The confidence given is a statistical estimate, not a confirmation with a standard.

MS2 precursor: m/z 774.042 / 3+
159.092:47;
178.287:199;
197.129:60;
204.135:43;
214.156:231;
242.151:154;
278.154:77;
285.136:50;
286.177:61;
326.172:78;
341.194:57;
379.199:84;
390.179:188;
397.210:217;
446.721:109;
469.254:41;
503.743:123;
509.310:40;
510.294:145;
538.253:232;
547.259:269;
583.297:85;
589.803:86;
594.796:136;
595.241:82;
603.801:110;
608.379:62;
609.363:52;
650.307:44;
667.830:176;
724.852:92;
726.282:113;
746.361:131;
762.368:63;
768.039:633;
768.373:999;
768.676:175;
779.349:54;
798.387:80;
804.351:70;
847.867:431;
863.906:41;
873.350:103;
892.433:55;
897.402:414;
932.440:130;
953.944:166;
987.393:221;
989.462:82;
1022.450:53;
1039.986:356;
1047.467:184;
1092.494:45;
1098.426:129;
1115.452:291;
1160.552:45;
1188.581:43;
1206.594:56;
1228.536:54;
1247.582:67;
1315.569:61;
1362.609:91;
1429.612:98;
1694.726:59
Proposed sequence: QITALVSNMDSLDWYNGAHGK - near certain
Elemental formula: C101H154N28O33S
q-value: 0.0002
Source protein: Type I restriction enzyme EcoKI methylase subunit (hsdM, P08957)
Protein's organism: Escherichia coli
Observed mass: 2319.104 Da
Stretches of unproven order: Q1-I2, N8-M9, S11-L12, G17-A18, G20-K21
Ion assignments:
159.092: W immonium
204.135: y2
214.156: a2
242.151: b2
286.177: ITA internal
326.172: b3-NH3
341.194: y3
397.210: b4-NH3
469.254: y5
509.310: b5-H2O
510.294: b5-NH3
583.297: y6
608.379: b6-H2O
609.363: b6-NH3
746.361: y7
768.039: parent-H2O^3+
768.373: parent-NH3^3+
804.351: y14^2+
847.867: y15^2+
897.402: y16^2+
932.440: y8
953.944: y17^2+
989.462: y18^2+
1039.986: y19^2+
1047.467: y9
1160.552: parent^2+
1247.582: y11
1362.609: y12
1694.726: y15
Probable second peptide in the scan: HFIDHEINSIQNFMSDDMK, charge 3, m/z 774.35; its peaks: y2 278.154, b2 285.136, y5 595.241, b5 650.307, y6 726.282, b6 779.349, y7 873.350, b7 892.433, y8 987.393, y9 1115.452, b10 1206.594, y10 1228.536, y11 1315.569, y12 1429.612

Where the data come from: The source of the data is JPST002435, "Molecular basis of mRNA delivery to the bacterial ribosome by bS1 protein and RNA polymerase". Sample organism: Escherichia coli. Recorded for this sample: fraction: peptide SEC fraction 9. Protease: trypsin. Measured on Orbitrap Fusion Lumos (HCD).